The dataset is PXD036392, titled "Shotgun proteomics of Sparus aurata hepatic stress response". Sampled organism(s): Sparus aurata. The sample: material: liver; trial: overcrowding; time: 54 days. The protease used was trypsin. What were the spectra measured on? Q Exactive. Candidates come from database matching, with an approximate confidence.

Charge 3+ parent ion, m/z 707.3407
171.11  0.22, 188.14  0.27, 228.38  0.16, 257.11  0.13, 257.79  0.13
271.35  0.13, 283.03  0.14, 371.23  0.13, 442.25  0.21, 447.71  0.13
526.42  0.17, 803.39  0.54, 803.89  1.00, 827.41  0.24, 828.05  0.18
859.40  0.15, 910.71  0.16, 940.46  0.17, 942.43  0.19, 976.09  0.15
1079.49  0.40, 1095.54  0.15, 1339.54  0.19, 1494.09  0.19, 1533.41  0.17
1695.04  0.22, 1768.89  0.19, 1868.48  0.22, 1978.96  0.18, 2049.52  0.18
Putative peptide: LGQSEPTSLQHDMETYRK
Probability correct: 0.90
Runners-up: -
Modifications: none
Formula: C89H142N26O32S
Monoisotopic mass: 2119.0004 Da
Precursor error: -0.1 ppm
Matched intensity: 41%
Bond coverage: 5 of 17
From protein: Transketolase (TKTL2, A0A671USA3)
Organism: Sparus aurata
Observed mass: 2119.000 Da
Order not fixed by the main ion series: L1-G2, Q3-E5, P6-Q10, M13-K18
Peak labels: {"b2": 171.11, "y13 2+": 803.39, "y13 2+ isotope": 803.89, "y6": 827.41, "y14-NH3 2+": 859.40, "y7": 942.43, "y8": 1079.49}